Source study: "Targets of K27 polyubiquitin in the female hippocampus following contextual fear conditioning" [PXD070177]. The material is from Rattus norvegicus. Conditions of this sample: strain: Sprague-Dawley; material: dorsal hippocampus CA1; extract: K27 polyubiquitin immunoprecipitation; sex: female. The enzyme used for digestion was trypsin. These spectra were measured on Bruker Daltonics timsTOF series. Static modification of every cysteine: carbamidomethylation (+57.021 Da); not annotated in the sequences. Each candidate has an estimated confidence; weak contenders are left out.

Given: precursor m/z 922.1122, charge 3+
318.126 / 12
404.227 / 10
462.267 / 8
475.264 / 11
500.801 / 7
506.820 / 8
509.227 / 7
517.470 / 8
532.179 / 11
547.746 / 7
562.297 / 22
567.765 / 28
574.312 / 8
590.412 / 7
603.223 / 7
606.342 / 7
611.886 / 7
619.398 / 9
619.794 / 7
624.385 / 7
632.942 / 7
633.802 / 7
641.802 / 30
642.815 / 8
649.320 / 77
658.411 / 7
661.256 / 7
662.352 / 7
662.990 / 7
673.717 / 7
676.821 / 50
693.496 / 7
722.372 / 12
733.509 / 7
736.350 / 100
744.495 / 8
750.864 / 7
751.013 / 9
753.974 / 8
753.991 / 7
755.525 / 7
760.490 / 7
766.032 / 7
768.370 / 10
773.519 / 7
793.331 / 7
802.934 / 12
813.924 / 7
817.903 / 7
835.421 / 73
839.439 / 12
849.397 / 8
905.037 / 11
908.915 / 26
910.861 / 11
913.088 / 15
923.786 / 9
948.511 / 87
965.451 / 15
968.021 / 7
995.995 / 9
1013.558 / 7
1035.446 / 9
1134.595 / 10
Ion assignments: {"y3 +WAK": 404.227, "y4 +A": 475.264, "y5 +S": 562.297, "y6 +S": 649.320, "y7 +S": 736.350, "y8 +V": 835.421, "y9 +L": 948.511, "y10 +W": 1134.595, "b5": 532.179, "b10": 1035.446, "b6-H2O": 661.256, "int MW": 318.126}
Best hit: GPMMDFLATAVFAFMWLVSSSAWAK (confidence 0.90)
Modified residues: none
Cleavages seen: 10 of 24
Protein: Synaptophysin (Syp, P07825)
Protein positions: 133-157
Neutral mass: 2763.315 Da
Residues whose order the peaks leave open: G1-D5, F6-A10, V11-M15, W23-K25